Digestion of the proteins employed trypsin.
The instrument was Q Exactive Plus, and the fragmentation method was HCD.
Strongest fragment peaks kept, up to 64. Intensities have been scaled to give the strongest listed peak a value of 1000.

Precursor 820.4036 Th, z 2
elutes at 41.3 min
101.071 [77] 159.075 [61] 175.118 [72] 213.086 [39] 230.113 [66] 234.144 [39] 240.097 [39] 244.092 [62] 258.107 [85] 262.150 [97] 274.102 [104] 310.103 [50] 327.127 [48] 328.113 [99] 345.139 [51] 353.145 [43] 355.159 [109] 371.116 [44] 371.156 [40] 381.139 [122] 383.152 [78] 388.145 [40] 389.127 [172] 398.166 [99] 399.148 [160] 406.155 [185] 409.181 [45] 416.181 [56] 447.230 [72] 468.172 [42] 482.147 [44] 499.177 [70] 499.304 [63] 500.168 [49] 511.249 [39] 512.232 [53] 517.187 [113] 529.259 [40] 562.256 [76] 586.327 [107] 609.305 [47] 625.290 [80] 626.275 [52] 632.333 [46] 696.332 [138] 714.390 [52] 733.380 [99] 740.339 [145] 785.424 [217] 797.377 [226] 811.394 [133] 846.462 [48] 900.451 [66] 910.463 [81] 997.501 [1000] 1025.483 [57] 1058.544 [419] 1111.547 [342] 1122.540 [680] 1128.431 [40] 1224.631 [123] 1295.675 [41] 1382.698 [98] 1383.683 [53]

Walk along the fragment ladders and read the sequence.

From precursor m/z 820.4036 and charge 2+, the neutral mass comes to 1638.793 Da.

y ions, from the C-terminus, starting at water plus a proton (19.018):
y1 175.118: +156.100 = R
y(n) 499.304: +324.186 = a gap (residues unknown)
y(n) 586.327: +87.023 = S
y(n) 714.390: +128.063 = Q
y(n) 785.424: +71.034 = A
y(n) 900.451: +115.027 = D
y(n) 997.501: +97.050 = P
y(n) 1111.547: +114.046 = N
y(n) 1224.631: +113.084 = L/I
y(n) 1295.675: +71.044 = A
y(n) 1382.698: +87.023 = S
From the final y ion to the full peptide (MH+): 257.10 = possibly A + W, or E + Q (order not shown)

b series read N-terminus first; origin at a proton (1.007):
b2 258.107: +257.100 = possibly A + W, or E + Q (order not shown)
b3 345.139: +87.032 = S
b4 416.181: +71.042 = A
b5 529.259: +113.078 = L/I

What the steps support is {257.100}SALNPDAQS{324.186}R; they leave the rest open. Leu and Ile weigh the same, so both are written L.

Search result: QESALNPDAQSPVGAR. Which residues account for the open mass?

257.100: QE, 257.101 by calculation
324.186: PVGA, 324.180 by calculation
Calculated mass 1638.796 Da; observed 1638.793 Da.

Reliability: 0.99
Peaks accounted for: {"175.118": "y1", "499.304": "y5", "586.327": "y6", "714.390": "y7", "785.424": "y8", "900.451": "y9", "997.501": "y10", "1111.547": "y11", "1224.631": "y12", "1295.675": "y13", "1382.698": "y14", "258.107": "b2", "345.139": "b3", "416.181": "b4", "529.259": "b5", "240.097": "b2-H2O", "327.127": "b3-H2O", "328.113": "b3-NH3", "398.166": "b4-H2O", "399.148": "b4-NH3", "511.249": "b5-H2O", "512.232": "b5-NH3", "625.290": "b6-H2O", "626.275": "b6-NH3", "101.071": "a1", "230.113": "a2", "811.394": "precursor-H2O 2+", "159.075": "int(SA)", "213.086": "int(PD)"}